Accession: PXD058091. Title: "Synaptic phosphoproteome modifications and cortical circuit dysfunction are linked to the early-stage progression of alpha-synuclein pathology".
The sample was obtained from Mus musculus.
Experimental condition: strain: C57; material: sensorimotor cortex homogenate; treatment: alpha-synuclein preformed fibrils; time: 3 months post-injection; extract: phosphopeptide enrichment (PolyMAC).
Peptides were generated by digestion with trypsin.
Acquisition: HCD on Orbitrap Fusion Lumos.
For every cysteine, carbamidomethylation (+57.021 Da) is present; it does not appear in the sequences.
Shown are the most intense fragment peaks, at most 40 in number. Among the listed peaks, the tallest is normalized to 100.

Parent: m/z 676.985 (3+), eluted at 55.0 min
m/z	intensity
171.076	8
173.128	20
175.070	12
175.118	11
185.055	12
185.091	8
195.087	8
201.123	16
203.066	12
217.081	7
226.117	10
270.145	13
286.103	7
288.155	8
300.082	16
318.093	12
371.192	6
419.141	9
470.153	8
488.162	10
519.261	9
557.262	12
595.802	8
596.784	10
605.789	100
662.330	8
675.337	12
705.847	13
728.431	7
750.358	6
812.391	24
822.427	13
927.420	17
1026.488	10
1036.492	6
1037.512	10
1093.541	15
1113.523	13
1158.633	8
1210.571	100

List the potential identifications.
DSDTSISIPSVDHEELER (almost certain)

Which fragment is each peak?
173.128: int. SI-CO
175.070: a2
175.118: y1
185.055: b2-H2O
185.091: int. PS
201.123: int. SI
203.066: b2
217.081: int. DT
270.145: int. SIS-H2O
288.155: int. SIS
300.082: b3-H2O
318.093: b3
419.141: b4
488.162: b5-H2O
557.262: y9(2+)
596.784: y10-H2O(2+)
605.789: y10(2+)
662.330: y11(2+)
675.337: y5
705.847: y12(2+)
812.391: y6
927.420: y7
1026.488: y8
1113.523: y9
1210.571: y10

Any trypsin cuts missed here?
None were missed.

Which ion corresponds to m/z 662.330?
The peak at m/z 662.330 belongs to y11(2+), i.e. the last 11 residues (IPSVDHEELER), charge 2+.

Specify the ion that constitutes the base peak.
That's y10(2+) at m/z 605.789, in other words the last 10 residues (PSVDHEELER), charge 2+.

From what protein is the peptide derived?
Isoform 12 of Potassium voltage-gated channel subfamily KQT member 2 (Kcnq2, Q9Z351-12), residues 781 to 798 (other genes whose proteins hold it: 3).